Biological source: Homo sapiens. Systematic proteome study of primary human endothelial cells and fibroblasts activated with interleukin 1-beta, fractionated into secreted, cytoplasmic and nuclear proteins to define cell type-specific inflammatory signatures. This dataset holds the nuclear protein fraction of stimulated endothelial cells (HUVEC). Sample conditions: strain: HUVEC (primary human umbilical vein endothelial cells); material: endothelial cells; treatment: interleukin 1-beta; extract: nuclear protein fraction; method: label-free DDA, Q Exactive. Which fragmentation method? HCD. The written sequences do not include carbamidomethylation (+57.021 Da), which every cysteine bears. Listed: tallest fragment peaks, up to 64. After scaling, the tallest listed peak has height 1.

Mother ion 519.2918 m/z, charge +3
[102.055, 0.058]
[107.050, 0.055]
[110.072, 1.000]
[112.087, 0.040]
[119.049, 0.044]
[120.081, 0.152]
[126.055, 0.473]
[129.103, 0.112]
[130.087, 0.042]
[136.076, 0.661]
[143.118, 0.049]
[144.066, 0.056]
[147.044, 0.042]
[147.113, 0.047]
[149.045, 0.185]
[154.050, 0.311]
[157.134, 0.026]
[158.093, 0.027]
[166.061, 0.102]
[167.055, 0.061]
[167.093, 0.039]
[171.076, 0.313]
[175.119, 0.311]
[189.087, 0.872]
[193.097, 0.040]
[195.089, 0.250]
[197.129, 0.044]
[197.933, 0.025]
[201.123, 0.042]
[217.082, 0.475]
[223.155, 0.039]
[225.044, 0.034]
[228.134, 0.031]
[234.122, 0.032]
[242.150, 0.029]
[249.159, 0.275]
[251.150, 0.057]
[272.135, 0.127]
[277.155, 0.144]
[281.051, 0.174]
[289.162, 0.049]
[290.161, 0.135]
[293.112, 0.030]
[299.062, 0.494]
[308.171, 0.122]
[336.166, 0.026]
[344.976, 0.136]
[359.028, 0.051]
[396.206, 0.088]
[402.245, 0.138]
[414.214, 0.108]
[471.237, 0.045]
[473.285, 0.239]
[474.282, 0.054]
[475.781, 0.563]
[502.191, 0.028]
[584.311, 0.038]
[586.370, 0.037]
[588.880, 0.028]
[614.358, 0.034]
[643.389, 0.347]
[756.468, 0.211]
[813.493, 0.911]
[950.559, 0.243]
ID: SEIYIHGLGLAINR
Est. probability: 0.99
Chemical formula: C70H114N20O20
Matched intensity: 67%
Cleavages seen: 10 of 13
Taxon: Homo sapiens
Peak annotations: 175.119 -> y1 | 289.162 -> y2 | 402.245 -> y3 | 473.285 -> y4 | 586.370 -> y5 | 643.389 -> y6 | 756.468 -> y7 | 813.493 -> y8 | 950.559 -> y9 | 475.781 -> y9++ | 217.082 -> b2 | 158.093 -> y1-NH3 | 272.135 -> y2-NH3 | 189.087 -> a2 | 167.093 -> internal-HG-CO | 195.089 -> internal-HG | 223.155 -> internal-IH-CO | 228.134 -> internal-IN | 242.150 -> internal-GLA | 249.159 -> internal-IY-CO | 251.150 -> internal-IH | 277.155 -> internal-IY | 308.171 -> internal-IHG | 414.214 -> internal-YIH | 471.237 -> internal-YIHG | 102.055 -> immonium E | 110.072 -> immonium H | 112.087 -> immonium R-NH3 | 136.076 -> immonium Y